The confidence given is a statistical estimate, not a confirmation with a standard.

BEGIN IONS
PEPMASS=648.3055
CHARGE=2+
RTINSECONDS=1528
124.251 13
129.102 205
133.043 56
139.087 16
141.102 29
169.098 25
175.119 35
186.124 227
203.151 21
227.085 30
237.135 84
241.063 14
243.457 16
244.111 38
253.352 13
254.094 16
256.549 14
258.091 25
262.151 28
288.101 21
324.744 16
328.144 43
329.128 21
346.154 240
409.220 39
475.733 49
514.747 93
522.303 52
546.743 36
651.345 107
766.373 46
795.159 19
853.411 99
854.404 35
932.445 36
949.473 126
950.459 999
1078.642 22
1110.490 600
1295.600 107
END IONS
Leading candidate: GKC[+57.0215]PSN[+0.9840]EIFSR [0.99]
Precursor error: -0.9 ppm | Intensity explained: 77% | Bonds covered: 9 of 10 | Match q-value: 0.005 | Species: Apis mellifera | Measured neutral mass: 1294.596 Da | Residues the ladder does not order: G1-K2
Assignments: 133.043 is imm C(cam) | 169.098 is b2-17 | 175.119 is y1 | 186.124 is b2 | 258.091 is internal C[+57.0215]P | 262.151 is y2 | 328.144 is b3-18 | 329.128 is b3-17 | 346.154 is b3 | 409.220 is y3 | 475.733 is y8^2 | 522.303 is y4 | 546.743 is y9-18^2 | 651.345 is y5 | 766.373 is y6 | 853.411 is y7 | 932.445 is y8-18 | 950.459 is y8 | 1110.490 is y9 | 1295.600 is prec

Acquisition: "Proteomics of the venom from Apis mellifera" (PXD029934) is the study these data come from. Sample source (organism): Apis mellifera. Experimental condition: material: crude venom. The proteins had been digested by trypsin. Spectra were acquired on Q Exactive HF-X.